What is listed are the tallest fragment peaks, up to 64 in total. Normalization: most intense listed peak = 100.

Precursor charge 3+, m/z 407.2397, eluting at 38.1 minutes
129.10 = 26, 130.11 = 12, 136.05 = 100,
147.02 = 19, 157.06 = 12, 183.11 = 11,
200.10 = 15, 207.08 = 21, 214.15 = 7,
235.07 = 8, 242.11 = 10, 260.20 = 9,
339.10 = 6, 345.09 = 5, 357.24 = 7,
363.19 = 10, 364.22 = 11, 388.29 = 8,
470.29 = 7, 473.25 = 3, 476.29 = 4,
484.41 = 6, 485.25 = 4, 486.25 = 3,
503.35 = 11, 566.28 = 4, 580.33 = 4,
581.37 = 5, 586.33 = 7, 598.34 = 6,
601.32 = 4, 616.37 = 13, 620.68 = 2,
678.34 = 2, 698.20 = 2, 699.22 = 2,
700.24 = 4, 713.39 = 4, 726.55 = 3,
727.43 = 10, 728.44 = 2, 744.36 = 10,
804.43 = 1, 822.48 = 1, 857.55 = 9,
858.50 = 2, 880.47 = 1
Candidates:
1. YAQIQLDKLK: 99%
Formula: C56H94N14O16; Theoretical neutral mass: 1218.6972 Da; Error: +0.0 ppm; Cleavages seen: 8 of 9; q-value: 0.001; Protein: Beclin-1 (Becn1, O88597); Order taken from the database: Y1-A2
Fragment ions:
129.10: y_1-H2O
136.05: immonium Y
147.02: y_1
207.08: a_2
235.07: b_2
242.11: y_2-H2O
260.20: y_2
345.09: b_3-H2O
363.19: b_3
364.22: y_6-NH3^2+ or y_6-H2O^2+
388.29: y_3
476.29: b_4
484.41: y_8-H2O^2+
503.35: y_4
586.33: b_5-H2O
616.37: y_5
727.43: y_6-NH3
728.44: y_6-NH3 13C
744.36: y_6
857.55: y_7
858.50: y_7 13C

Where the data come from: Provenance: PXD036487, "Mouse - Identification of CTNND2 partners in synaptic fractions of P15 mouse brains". Material from Mus musculus was analysed. Enzyme: trypsin. Note that the data were acquired on Orbitrap Fusion with HCD fragmentation. Expect fragment mass errors of up to 0.5 m/z.